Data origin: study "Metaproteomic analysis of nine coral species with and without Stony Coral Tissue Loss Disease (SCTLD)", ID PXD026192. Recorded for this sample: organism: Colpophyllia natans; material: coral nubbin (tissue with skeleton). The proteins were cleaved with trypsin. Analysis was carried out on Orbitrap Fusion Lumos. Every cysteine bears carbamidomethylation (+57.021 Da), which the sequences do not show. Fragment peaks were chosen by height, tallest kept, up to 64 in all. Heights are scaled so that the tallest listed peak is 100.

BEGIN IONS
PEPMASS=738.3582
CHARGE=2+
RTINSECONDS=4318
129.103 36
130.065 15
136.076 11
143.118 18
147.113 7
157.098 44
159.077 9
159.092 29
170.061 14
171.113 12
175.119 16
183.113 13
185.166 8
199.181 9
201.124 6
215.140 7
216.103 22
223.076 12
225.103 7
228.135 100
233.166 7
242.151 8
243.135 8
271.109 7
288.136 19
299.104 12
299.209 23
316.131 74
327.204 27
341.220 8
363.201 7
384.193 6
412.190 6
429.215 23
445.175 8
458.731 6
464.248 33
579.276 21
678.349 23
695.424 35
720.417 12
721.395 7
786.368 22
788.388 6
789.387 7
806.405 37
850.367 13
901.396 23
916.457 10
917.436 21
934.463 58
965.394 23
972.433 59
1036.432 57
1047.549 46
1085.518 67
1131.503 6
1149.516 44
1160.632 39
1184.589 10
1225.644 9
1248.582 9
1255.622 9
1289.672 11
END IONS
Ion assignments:
223.076 y2+
850.367 y7+
965.394 y8+
1036.432 y9+
1149.516 y10+
1248.582 y11+
157.098 b2+
228.135 b3+
327.204 b4+
159.077 y2-CH4SO+
786.368 y7-CH4SO+
901.396 y8-CH4SO+
972.433 y9-CH4SO+
1085.518 y10-CH4SO+
1131.503 y10-H2O+
1184.589 y11-CH4SO+
1255.622 y12-CH4SO+
129.103 a2+
299.209 a4+
136.076 immonium Y
Leading candidate: GVAVIADYLESLGM[Oxidation] plus a sodium ion in place of a proton (+21.982 Da), site not determined (fairly confident)